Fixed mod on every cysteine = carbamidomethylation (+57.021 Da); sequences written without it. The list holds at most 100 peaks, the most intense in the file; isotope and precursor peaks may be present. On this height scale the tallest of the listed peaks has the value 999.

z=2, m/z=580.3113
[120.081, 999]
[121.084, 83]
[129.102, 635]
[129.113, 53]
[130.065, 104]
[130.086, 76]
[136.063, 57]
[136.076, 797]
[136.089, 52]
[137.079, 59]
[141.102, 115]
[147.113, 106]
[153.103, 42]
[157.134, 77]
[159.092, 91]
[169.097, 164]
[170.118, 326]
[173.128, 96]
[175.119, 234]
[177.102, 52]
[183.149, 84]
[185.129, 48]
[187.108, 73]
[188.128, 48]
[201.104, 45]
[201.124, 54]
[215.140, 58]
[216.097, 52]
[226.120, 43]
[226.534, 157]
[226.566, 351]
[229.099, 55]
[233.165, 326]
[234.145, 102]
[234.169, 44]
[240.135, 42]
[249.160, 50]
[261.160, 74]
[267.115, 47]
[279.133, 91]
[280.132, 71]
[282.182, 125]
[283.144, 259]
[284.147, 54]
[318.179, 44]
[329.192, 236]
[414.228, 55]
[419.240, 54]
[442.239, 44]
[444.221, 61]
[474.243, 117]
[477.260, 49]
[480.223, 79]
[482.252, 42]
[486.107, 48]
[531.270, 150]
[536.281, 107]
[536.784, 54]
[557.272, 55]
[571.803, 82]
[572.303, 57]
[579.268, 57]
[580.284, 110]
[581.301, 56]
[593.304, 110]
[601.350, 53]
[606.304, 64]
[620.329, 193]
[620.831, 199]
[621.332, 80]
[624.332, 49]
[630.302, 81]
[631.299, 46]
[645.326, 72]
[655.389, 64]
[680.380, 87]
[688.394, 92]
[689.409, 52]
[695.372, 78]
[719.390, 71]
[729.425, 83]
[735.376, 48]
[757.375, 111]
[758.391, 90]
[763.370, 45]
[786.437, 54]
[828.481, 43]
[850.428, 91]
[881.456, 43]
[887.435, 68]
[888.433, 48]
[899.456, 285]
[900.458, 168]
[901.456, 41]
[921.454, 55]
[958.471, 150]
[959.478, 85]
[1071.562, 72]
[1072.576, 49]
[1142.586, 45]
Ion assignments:
  147.113 y1+
  234.145 y2+
  477.260 y4+
  624.332 y5+
  695.372 y6+
  899.456 y8+
  261.160 b2+
  318.179 b3+
  536.281 b5+
  129.102 y1-H2O+
  130.086 y1-NH3+
  881.456 y8-H2O+
  233.165 a2+
  571.803 precursor-NH3++
  120.081 imm F
  121.084 imm F iso1
  234.169 a2+ iso1
  572.303 precursor-NH3++ iso1
  900.458 y8+ iso1
  901.456 y8+ iso2
Proposed peptide: FLGFAFKDSK
Reliability: 0.99
Monoisotopic mass: 1158.6073 Da
Precursor mass error: +0.6 ppm
Explained intensity: 31%
From protein: DNA polymerase III, delta subunit (Ferpe_0235, H9UA41)
Protein positions: 263-272
Precursor neutral mass: 1158.608 Da
Residues the ladder does not order: F1-L2, K7-D8

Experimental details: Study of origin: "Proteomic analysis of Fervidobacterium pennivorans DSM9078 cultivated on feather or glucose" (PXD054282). The sample was taken from Fervidobacterium pennivorans DSM 9078. Conditions of this sample: strain: DSM 9078; genome: CP003260. Cleaved with trypsin. Source instrument: Orbitrap Exploris 480.